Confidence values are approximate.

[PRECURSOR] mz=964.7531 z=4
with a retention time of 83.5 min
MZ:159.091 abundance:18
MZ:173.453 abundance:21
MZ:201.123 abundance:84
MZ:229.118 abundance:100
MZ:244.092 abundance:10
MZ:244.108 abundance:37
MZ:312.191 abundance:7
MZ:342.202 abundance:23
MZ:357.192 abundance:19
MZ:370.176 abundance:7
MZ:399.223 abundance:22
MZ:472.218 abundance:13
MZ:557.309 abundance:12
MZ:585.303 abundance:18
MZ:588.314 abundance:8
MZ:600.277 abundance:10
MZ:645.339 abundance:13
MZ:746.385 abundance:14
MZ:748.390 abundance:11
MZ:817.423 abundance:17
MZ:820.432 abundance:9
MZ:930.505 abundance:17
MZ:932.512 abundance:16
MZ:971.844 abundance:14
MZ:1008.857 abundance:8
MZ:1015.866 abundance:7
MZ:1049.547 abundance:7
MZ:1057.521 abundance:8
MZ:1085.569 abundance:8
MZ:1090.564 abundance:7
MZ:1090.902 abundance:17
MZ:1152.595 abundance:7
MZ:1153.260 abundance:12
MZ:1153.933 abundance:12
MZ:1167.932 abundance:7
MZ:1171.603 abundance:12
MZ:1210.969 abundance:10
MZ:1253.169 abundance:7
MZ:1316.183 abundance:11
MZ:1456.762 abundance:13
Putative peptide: no reliable match
Neutral mass: 3854.983 Da

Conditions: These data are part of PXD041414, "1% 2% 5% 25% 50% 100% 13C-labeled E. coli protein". Biological source: Escherichia coli. Recorded for this sample: material: cells; medium: M9 minimal medium with glucose; extract: TCA-acetone protein extract, FASP tryptic digest; treatment: 13C-glucose labelling; dose: 5% 13C atom abundance. Proteins were cut into peptides with trypsin. Spectra from Orbitrap Fusion, fragmentation method HCD.